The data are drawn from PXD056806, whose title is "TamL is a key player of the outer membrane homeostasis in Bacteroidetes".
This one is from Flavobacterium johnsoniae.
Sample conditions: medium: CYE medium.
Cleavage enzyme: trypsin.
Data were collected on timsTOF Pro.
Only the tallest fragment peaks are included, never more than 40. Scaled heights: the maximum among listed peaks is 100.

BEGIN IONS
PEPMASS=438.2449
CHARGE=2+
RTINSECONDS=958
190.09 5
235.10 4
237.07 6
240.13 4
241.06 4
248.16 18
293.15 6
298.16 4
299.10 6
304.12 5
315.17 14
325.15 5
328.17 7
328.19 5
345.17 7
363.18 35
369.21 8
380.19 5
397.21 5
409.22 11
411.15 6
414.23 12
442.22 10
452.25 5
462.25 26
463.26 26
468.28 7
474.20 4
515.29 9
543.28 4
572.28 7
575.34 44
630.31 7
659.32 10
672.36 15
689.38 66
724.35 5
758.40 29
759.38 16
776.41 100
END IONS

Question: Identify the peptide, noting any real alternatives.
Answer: VSNLVDTK, very high, 99%

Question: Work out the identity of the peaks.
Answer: 776.41 = y_7, 689.38 = y_6, 575.34 = y_5, 363.18 = y_3, 758.40 = y_7-H2O, 462.25 = y_4, 248.16 = y_2, 759.38 = y_7-NH3, 672.36 = y_6-NH3, 315.17 = int SNL, 414.23 = b_4, 442.22 = int NLVD, 345.17 = y_3-H2O, 380.19 = y_7-NH3++, 397.21 = b_4-NH3

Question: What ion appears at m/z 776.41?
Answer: Ion y_7 is the peak at m/z 776.41: the last 7 residues (SNLVDTK), charge 1+.